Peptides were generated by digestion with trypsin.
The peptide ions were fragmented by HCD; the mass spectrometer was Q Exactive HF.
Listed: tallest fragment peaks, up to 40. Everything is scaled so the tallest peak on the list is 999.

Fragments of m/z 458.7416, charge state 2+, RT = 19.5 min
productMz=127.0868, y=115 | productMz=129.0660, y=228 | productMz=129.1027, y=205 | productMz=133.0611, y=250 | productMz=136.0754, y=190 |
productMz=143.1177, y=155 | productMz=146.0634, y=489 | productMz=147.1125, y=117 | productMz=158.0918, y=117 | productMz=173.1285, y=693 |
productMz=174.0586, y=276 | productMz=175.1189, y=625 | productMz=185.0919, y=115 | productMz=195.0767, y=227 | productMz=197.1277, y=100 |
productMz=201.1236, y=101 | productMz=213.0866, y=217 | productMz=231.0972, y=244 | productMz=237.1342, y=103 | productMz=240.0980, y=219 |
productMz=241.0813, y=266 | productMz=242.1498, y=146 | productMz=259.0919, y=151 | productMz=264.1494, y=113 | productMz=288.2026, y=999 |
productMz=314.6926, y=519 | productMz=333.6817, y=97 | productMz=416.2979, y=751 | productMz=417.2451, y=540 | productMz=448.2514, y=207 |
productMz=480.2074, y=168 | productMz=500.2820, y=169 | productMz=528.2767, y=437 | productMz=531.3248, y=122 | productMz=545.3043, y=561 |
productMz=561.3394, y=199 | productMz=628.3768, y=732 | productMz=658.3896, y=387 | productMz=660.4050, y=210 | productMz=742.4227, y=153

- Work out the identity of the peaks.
  288.20 [y2], 175.12 [y1], 545.30 [y4], 417.25 [y3], 528.28 [y4-NH3], 658.39 [y5], 241.08 [b2-H2O], 231.10 [a2], 259.09 [b2], 158.09 [y1-NH3], 264.15 [y4-H2O 2+]

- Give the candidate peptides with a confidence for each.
  EELQEIR
Certainty: very likely, 95%
Lower-ranked matches: none close